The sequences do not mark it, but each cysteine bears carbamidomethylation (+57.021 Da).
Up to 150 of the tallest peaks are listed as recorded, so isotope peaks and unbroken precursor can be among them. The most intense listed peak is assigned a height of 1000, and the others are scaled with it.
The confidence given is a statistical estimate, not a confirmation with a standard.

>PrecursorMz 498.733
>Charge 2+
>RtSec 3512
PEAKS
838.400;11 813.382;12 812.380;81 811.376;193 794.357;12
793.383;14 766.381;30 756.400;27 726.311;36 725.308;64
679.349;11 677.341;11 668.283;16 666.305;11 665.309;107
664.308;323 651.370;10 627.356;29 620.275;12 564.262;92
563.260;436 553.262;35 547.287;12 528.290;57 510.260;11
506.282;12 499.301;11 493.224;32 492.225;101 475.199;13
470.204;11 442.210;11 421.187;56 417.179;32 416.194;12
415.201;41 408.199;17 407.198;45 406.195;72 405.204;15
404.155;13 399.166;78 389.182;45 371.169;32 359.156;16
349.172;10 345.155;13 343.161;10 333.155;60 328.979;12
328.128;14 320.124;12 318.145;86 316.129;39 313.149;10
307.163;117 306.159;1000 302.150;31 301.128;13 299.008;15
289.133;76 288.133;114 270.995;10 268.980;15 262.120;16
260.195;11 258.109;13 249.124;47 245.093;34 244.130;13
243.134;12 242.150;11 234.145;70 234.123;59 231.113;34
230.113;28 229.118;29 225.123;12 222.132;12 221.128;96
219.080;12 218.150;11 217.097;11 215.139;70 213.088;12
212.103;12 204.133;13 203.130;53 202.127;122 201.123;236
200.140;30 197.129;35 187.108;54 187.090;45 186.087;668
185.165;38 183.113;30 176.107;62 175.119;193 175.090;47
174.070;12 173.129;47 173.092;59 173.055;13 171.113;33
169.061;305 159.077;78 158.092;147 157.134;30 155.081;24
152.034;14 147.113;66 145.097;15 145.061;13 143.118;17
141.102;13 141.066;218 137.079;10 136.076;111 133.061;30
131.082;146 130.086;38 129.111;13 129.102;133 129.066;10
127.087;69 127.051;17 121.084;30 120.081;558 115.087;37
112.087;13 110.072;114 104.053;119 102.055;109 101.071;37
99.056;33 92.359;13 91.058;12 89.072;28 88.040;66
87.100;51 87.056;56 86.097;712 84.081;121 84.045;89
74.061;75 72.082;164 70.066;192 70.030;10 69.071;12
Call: ANFTAADMR
Conf.: 99%
Runners-up: none
Mods: none
Chemical formula: C41H65N13O14S
Backbone bonds with an ion: 7 of 8
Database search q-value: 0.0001
Order not shown by the fragments: A1-N2
Labelled peaks: 306.159 y2 | 186.087 b2 | 120.081 immonium F | 563.260 y5 | 664.308 y6 | 169.061 b2-17 | 175.119 y1 | 811.376 y7 | 158.092 a2 | 104.053 immonium M | 307.163 y2 isotope | 665.309 y6 isotope | 492.225 y4 | 221.128 internal FT-28 | 564.262 y5 isotope | 812.380 y7 isotope | 74.061 immonium T | 406.195 y7^2 | 88.040 immonium D | 333.155 b3 | 173.092 internal TA | 234.123 internal NF-28 | 421.187 y3 | 87.056 immonium N | 249.124 internal FT | 187.090 b2 isotope | 316.129 b3-17 | 231.113 internal FT-18 | 493.224 y4 isotope | 417.179 b4-17 | 121.084 immonium F isotope | 155.081 internal TA-18 | 262.120 internal NF | 359.156 internal TAAD | 145.097 internal TA-28 | 258.109 internal AAD | 244.130 internal TAA | 475.199 y4-17 | 112.087 immonium R-17 | 813.382 y7 2nd isotope | 222.132 internal FT-28 isotope | 416.194 b4-18 | 794.357 y7-17

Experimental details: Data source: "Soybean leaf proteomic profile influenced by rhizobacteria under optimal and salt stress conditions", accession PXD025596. The sample was prepared from Glycine max. The sample: material: leaf; setting: growth chamber, vermiculite; time: 28 days after planting. The proteins underwent trypsin digestion. Data acquired on Q Exactive HF.